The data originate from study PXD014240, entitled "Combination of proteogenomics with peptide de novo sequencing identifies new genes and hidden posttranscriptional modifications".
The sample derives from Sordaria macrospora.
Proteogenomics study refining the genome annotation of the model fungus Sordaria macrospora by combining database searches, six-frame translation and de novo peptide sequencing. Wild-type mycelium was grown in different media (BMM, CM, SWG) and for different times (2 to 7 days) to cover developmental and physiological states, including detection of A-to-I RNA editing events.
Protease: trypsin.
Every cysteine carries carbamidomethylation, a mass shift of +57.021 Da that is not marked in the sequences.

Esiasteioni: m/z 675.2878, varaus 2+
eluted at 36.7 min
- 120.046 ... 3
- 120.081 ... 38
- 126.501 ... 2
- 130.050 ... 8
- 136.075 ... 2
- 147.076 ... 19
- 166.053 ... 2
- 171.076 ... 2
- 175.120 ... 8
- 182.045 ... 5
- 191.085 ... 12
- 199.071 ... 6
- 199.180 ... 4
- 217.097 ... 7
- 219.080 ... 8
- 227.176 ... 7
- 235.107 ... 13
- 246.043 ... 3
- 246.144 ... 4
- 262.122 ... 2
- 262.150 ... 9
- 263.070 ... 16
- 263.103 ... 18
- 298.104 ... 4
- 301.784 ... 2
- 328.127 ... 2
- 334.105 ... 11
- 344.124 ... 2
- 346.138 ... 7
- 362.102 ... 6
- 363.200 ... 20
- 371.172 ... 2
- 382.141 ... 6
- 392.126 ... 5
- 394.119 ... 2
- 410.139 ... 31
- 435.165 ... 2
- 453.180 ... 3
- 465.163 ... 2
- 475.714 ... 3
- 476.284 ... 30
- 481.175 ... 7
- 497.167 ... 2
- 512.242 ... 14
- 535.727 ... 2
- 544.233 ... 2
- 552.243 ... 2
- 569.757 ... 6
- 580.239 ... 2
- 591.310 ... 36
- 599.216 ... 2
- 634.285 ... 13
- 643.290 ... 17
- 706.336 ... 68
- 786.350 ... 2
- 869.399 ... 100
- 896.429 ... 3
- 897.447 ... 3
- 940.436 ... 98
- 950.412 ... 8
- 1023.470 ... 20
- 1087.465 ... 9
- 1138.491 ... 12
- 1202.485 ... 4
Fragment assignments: 120.08 = imm. F, 136.08 = imm. Y, 175.12 = y_1, 191.09 = internal M[Oxidation]A-CO, 219.08 = internal M[Oxidation]A, 235.11 = a_2, 262.15 = y_2, 263.07 = internal DM[Oxidation], 263.10 = b_2, 334.11 = internal DM[Oxidation]A, 346.14 = b_3-CH4SO, 363.20 = y_3, 382.14 = a_3, 392.13 = b_3-H2O, 410.14 = b_3, 453.18 = a_4, 465.16 = internal AYDD, 476.28 = y_4, 481.18 = b_4, 497.17 = internal DM[Oxidation]AY, 512.24 = y_9-CH4SO++, 535.73 = y_9-NH3++, 544.23 = y_9++, 580.24 = b_5-CH4SO, 591.31 = y_5, 643.29 = p-CH4SO++, 706.34 = y_6, 869.40 = y_7, 940.44 = y_8, 1023.47 = y_9-CH4SO, 1087.47 = y_9, 1202.49 = y_10
Top candidate: FDM[Oxidation]AYDDITSR (confidence 99%)
Modified residues: oxidation on M3
Chemical formula: C57H84N14O22S
Calculated monoisotopic mass: 1348.5605 Da
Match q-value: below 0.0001
Protein: Squalene synthase (SMACR_07413, A0A8S8ZKQ9)